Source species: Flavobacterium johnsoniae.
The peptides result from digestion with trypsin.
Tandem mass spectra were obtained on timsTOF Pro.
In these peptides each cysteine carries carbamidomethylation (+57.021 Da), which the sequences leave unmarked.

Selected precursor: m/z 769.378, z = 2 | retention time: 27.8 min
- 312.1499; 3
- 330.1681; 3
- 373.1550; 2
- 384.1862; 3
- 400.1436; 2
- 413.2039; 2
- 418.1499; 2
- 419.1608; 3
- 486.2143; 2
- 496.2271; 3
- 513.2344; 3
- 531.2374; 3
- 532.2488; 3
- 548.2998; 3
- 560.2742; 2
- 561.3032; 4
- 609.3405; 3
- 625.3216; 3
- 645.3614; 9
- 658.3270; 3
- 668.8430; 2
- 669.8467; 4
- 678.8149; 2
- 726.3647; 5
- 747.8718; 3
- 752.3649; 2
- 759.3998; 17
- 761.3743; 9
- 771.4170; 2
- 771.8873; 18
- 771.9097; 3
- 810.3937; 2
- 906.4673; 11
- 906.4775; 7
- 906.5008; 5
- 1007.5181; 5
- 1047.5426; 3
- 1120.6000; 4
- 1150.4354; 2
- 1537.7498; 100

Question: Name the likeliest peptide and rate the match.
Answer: SNSELTFNPDGTKK
P(correct): 0.99

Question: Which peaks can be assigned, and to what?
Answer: 330.1681 internal-SEL; 400.1436 b4-H2O; 418.1499 b4; 513.2344 b5-H2O; 531.2374 b5; 548.2998 y5; 625.3216 y11++; 645.3614 y6; 668.8430 y12++; 759.3998 y7; 906.4673 y8; 1007.5181 y9; 1120.6000 y10; 1537.7498 parent